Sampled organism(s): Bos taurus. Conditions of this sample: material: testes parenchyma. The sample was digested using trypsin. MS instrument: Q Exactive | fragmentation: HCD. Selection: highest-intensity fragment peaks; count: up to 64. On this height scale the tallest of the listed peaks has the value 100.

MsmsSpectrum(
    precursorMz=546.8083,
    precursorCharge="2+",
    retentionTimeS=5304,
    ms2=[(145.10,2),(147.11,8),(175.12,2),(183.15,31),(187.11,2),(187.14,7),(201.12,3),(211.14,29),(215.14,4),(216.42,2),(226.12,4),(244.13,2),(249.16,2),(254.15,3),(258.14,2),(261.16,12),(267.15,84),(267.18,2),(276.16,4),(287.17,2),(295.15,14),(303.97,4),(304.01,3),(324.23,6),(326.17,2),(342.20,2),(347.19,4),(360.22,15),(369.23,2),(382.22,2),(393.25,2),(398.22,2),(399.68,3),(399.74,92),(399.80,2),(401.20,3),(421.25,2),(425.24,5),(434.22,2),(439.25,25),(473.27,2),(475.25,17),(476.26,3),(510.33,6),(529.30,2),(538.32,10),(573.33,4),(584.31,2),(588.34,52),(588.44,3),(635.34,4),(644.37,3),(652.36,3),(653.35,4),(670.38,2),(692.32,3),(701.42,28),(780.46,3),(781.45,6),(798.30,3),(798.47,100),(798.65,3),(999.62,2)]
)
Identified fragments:
y1	147.11
internal-PL-28	183.15
internal-PL	211.14
y2-17	244.13
y2	261.16
a2	267.15
b2	295.15
internal-PLI	324.23
internal-LID	342.20
y3	360.22
y7^2+	399.74
internal-PLID	439.25
y8^2+	473.27
y4	475.25
internal-PLIDV	538.32
y5	588.34
internal-PLIDVN	652.36
y6	701.42
y7-18	780.46
y7-17	781.45
y7	798.47
Candidate peptides:
#1 FFPLIDVNK	99%
Modifications: none
Monoisotopic mass: 1091.6015 Da
Error: +0.5 ppm
Share of listed intensity explained: 82%
Backbone bonds with an ion: 8 of 8
Measured neutral mass: 1091.602 Da